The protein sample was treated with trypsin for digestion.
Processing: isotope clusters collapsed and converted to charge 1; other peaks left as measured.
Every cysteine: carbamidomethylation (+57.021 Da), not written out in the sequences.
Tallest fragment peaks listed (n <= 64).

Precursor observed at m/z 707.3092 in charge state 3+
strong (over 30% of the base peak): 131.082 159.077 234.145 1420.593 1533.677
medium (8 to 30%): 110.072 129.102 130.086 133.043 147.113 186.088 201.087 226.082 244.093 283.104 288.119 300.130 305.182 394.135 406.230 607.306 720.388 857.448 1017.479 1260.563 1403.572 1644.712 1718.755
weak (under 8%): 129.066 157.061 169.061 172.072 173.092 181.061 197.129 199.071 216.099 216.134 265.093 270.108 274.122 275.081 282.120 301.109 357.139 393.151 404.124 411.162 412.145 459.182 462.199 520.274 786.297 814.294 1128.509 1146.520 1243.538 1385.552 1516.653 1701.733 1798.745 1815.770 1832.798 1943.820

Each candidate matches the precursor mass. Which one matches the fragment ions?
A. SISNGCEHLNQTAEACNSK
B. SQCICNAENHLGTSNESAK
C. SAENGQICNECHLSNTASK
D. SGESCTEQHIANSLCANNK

Option C: SAENGQICNECHLSNTASK. For the b and y ions, the match counts are 4 for A, 4 for B, 18 for C and 2 for D.

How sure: 0.99
Identified fragments:
* 147.113 = y1+
* 234.145 = y2+
* 305.182 = y3+
* 406.230 = y4+
* 520.274 = y5+
* 607.306 = y6+
* 720.388 = y7+
* 857.448 = y8+
* 1017.479 = y9+
* 1146.520 = y10+
* 1260.563 = y11+
* 1420.593 = y12+
* 1533.677 = y13+
* 1718.755 = y15+
* 1832.798 = y16+
* 159.077 = b2+
* 288.119 = b3+
* 459.182 = b5+
* 129.102 = y1-H2O+
* 130.086 = y1-NH3+
* 216.134 = y2-H2O+
* 1128.509 = y10-H2O+
* 1243.538 = y11-NH3+
* 1403.572 = y12-NH3+
* 1516.653 = y13-NH3+
* 1644.712 = y14-NH3+
* 1701.733 = y15-NH3+
* 1943.820 = y17-H2O+
* 270.108 = b3-H2O+
* 131.082 = a2+
* 172.072 = int(NG)
* 173.092 = int(TA)
* 186.088 = int(GQ)
* 201.087 = int(AE)
* 216.099 = int(NT)
* 226.082 = int(EN-H2O)
* 244.093 = int(EN)
* 274.122 = int(IC)
* 275.081 = int(CN)
* 283.104 = int(ENG-H2O)
* 300.130 = int(NGQ)
* 301.109 = int(ENG)
* 404.124 = int(CNE)
* 110.072 = H immonium
* 133.043 = C(cam) immonium